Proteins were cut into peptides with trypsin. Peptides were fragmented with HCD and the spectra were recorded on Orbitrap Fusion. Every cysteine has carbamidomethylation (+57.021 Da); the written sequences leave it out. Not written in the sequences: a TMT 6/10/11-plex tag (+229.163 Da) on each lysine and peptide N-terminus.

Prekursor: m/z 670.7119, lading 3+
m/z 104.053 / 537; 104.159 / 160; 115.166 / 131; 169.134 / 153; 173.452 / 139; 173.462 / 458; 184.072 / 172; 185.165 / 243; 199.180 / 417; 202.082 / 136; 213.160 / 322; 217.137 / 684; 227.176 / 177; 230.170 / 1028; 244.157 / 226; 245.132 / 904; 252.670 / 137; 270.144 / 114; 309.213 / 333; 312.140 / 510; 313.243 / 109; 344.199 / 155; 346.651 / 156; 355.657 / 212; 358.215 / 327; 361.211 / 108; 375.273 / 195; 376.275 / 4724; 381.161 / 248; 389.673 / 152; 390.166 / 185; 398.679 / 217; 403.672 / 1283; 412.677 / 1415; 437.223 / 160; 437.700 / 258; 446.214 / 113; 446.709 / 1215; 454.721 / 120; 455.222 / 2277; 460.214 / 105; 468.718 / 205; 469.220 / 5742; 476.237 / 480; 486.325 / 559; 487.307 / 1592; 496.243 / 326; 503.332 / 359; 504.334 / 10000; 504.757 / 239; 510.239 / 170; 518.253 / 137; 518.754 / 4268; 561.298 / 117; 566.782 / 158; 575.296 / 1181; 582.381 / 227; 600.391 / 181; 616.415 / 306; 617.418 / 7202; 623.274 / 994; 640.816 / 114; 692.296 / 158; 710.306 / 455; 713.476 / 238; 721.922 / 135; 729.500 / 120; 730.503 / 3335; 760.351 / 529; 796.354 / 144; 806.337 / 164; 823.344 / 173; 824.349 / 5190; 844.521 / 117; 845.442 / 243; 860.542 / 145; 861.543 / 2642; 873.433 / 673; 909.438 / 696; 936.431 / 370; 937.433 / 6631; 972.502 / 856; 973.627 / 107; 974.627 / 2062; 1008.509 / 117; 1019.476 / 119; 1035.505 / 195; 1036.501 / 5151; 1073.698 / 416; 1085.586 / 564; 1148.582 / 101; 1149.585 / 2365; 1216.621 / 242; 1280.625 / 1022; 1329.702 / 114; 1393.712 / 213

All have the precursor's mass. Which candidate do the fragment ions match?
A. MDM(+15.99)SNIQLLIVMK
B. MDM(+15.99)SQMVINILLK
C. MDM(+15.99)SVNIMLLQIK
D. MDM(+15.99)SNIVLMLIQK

Option D.

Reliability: confident, 99%
Assigned peaks: 504.33 y2, 617.42 y3, 937.43 b6, 824.35 b5, 1036.50 b7, 376.28 y1, 730.50 y4, 861.54 y5, 1149.59 b8, 974.63 y6, 487.31 y2-NH3, 230.17 intact tag, 1280.63 b9, 623.27 b3, 245.13 int. LM, 972.50 b7-CH4SO, 909.44 a6, 217.14 int. LM-CO, 873.43 b6-CH4SO, 1085.59 b8-CH4SO, 486.33 y2-H2O, 104.05 M immonium, 760.35 b5-CH4SO, 476.24 b2, 710.31 b4, 199.18 int. LI-CO, 1073.70 y7, 309.21 y3++, 358.22 int. LML, 213.16 int. IV, 185.17 int. IV-CO, 1216.62 b9-CH4SO, 713.48 y4-NH3, 244.16 y2-NH3++, 1393.71 b10, 600.39 y3-NH3, 227.18 int. LI, 184.07 int. SN-H2O, 806.34 b5-H2O, 692.30 b4-H2O, 344.20 int. VLM, 796.35 a5, 252.67 y2++, 202.08 int. SN, 1019.48 b7-NH3, 844.52 y5-NH3, 1008.51 a7, 361.21 b1